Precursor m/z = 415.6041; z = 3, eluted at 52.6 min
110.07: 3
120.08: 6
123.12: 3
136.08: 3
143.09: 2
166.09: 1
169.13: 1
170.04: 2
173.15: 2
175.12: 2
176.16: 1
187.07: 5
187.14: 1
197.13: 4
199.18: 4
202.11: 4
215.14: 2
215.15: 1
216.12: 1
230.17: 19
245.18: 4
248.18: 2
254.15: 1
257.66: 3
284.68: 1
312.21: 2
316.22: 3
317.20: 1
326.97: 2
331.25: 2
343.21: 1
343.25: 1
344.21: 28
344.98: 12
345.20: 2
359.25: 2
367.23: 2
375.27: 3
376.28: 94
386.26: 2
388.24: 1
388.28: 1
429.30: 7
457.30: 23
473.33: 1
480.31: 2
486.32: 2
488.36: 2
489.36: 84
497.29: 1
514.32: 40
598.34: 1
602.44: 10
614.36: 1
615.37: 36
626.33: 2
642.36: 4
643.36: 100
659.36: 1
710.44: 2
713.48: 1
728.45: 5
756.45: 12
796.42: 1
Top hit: (tmt)-NLGEILK(tmt)
Conf.: 99%
Mods: a TMT 6/10/11-plex tag on the N-terminus and a TMT 6/10/11-plex tag on K7; Elemental formula: C51[13C]8H103N11[15N]2O15; Error: -0.1 ppm; Matched intensity: 83%; Neutral mass: 1243.790 Da; Residues whose order the peaks leave open: none
Fragment matches: int. GE (187.07), tag ion (230.17), y2²⁺ (245.18), a1 (316.22), b1 (344.21), y1-NH3 (359.25), y1 (376.28), a2 (429.30), b2 (457.30), a3 (486.32), y2 (489.36), b3-NH3 (497.29), b3 (514.32), y3 (602.44), a4 (615.37), b4-NH3 (626.33), b4 (643.36), y4-H2O (713.48), a5 (728.45), b5 (756.45)

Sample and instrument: The sample comes from Mus musculus. Sample conditions: strain: C57BL/6N; sex: male and female mixed in TMT set. Enzymatic digestion was performed using trypsin. Precursors were fragmented using HCD; instrument: Orbitrap Exploris 240.